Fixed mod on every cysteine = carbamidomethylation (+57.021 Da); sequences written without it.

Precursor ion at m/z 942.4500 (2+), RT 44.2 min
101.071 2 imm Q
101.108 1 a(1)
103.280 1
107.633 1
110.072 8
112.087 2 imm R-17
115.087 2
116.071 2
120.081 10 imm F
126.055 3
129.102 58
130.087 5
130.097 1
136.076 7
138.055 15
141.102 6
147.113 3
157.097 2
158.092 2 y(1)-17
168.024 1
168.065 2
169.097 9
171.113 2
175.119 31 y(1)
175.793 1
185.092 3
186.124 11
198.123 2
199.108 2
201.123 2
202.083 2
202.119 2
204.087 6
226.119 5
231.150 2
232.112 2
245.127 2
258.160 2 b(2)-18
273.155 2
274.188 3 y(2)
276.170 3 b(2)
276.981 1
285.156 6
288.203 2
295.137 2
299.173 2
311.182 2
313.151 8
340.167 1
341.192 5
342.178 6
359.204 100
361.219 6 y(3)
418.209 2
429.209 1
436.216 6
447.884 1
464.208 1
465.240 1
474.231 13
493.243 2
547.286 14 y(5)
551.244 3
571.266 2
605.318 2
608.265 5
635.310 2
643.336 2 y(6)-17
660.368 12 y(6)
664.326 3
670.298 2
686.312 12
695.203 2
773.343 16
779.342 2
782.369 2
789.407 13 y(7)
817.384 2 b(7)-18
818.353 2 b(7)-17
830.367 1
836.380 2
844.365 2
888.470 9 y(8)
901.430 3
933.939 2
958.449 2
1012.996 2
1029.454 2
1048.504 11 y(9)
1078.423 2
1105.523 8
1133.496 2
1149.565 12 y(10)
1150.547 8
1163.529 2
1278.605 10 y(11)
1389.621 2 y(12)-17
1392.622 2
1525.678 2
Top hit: KFSNQETCVEIGESVR as its M+1 isotope
Estimated probability: 0.75
Close rivals: KFSN(+0.98)QETCVEIGESVR [0.10]; KFSNQ(+0.98)ETCVEIGESVR [0.05]
Source protein: Ribose-phosphate pyrophosphokinase 1 (PRPS1, P60891); Location: 34-49; Taxon: Homo sapiens; Neutral mass: 1882.885 Da (M+1 peak)

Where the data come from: The sample was taken from Homo sapiens. Sample details: material: primary fibroblasts; treatment: untreated control; extract: cytoplasmic fraction; method: LC-MS/MS data-dependent, Q Exactive, label-free. Digested with trypsin. Fragmentation technique: HCD.